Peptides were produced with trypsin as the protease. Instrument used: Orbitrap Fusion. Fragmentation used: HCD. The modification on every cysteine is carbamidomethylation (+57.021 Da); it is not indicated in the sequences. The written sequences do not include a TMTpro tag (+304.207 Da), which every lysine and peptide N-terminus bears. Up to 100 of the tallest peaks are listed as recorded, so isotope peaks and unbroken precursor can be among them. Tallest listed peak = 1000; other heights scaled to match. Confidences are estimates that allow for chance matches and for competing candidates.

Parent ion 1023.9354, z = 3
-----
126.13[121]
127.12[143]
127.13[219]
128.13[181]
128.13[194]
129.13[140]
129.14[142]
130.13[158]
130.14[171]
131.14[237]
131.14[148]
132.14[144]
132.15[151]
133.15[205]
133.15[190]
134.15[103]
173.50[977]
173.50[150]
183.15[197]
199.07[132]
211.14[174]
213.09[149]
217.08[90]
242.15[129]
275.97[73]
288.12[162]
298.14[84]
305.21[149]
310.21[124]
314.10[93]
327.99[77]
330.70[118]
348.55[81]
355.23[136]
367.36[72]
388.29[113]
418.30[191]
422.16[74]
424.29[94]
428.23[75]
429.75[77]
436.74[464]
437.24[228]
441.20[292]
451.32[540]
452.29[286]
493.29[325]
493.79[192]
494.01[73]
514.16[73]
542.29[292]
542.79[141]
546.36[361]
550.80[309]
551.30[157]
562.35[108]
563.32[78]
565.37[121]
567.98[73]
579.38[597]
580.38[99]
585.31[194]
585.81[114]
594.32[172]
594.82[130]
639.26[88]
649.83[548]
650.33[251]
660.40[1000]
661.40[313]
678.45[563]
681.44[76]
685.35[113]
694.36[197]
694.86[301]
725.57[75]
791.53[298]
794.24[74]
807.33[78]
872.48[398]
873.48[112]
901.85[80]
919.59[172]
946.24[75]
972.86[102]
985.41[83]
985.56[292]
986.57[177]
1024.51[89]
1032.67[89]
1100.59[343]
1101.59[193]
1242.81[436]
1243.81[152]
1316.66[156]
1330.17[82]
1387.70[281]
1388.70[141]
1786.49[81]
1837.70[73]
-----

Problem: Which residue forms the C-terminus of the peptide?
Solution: That is lysine (K).

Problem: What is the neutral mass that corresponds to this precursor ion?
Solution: It is 3068.784 Da, since (m/z − 1.00728) × 3 gives that value.

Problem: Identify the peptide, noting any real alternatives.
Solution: LQNPDLDSEALLTLPLLQLVQK
Conf.: 99%

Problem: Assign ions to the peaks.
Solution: y1 +K (451.32); y2 +Q (579.38); y3 +V (678.45); y4 +L (791.53); y5 +Q (919.59); y6 +L (1032.67); y8 +PL (1242.81); b1 +L (418.30); b2 +Q (546.36); b3 +N (660.40); b5 +PD (872.48); b6 +L (985.56); b7 +D (1100.59); b9 +SE (1316.66); b10 +A (1387.70); y2-NH3 (562.35); SEA internal (288.12); LLQ internal (355.23); PDLD internal (441.20); PLLQ internal (452.29); PLLQL internal (565.37); tag ion (305.21); reporter ion (126.13); reporter ion (127.12); reporter ion (127.13); reporter ion (128.13); reporter ion (128.13); reporter ion (129.13); reporter ion (129.14); reporter ion (130.13); reporter ion (130.14); reporter ion (131.14); reporter ion (131.14); reporter ion (132.14); reporter ion (132.15); reporter ion (133.15); reporter ion (133.15); reporter ion (134.15); y2 isotope (580.38); b3 isotope (661.40); b5 isotope (873.48); b6 isotope (986.57); b7 isotope (1101.59); y8 isotope (1243.81); b10 isotope (1388.70)

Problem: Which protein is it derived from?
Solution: Fatty-acid amide hydrolase 1 (Faah, P97612), residues 64 to 85.

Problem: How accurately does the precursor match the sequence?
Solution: The theoretical value, m/z 1023.9400, yields a relative error of -4.5 ppm.

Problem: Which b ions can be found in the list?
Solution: b1, b2, b3, b5, b6, b7, b9 and b10.

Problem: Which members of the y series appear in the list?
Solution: y1, y2, y3, y4, y5, y6 and y8.